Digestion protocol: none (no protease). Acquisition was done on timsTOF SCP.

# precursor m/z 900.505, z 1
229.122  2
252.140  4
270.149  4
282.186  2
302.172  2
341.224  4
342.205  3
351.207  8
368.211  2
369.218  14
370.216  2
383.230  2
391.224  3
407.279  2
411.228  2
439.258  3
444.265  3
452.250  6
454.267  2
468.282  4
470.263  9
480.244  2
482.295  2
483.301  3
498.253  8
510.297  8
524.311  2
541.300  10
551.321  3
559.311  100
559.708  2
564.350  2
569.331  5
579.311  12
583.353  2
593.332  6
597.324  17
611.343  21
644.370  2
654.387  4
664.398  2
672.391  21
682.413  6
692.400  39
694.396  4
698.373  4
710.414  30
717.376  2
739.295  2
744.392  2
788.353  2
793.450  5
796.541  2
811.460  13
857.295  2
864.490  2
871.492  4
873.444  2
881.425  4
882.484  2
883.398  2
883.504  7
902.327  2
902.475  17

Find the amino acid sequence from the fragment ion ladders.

The 1+ precursor at m/z 900.505 corresponds to a neutral mass of 899.498 Da.

y series, reading in from the C-terminus, initial value water plus a proton (19.018):
y? 391.224: +372.206 = an unassigned stretch
y? 559.311: +168.087 = a gap that could be A + P
y? 672.391: +113.080 = L/I
Beyond the last y ion, up to the whole peptide (MH+): 228.11 = a gap that could be D + L/I, or E + V

Reading from the N-terminal end, the b series starts at a proton (1.007):
b2 229.122: +228.115 = a gap that could be D + L/I, or E + V
b3 342.205: +113.083 = L/I
b4 439.258: +97.053 = P
b5 510.297: +71.039 = A
b6 611.343: +101.046 = T
b7 710.414: +99.071 = V
b8 811.460: +101.046 = T
Remaining mass between the last b ion and MH+ - H2O: 71.03 = A

Combined: [gap 228.115]LPATVTA. These steps give only the mass of each gap. Leu and Ile weigh the same, so both are written L.

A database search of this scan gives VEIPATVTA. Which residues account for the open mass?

228.115 Da is VE, whose residues add up to 228.111.
Peptide mass: 899.496 Da (calculated).

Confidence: very high, 99%
Peak identities: 229.12 -> b_2, 252.14 -> int(PAT-H2O), 270.15 -> int(PAT), 282.19 -> int(IPA), 302.17 -> int(TVT), 342.21 -> b_3, 369.22 -> int(PATV), 370.22 -> int(PATV) 13C, 383.23 -> int(IPAT), 391.22 -> y_4, 411.23 -> int(EIPA), 439.26 -> b_4, 470.26 -> int(PATVT), 482.30 -> a_5, 510.30 -> b_5, 541.30 -> y_6-H2O, 559.31 -> y_6, 583.35 -> a_6, 593.33 -> b_6-H2O, 611.34 -> b_6, 654.39 -> y_7-H2O, 672.39 -> y_7, 682.41 -> a_7, 692.40 -> b_7-H2O, 710.41 -> b_7, 793.45 -> b_8-H2O, 811.46 -> b_8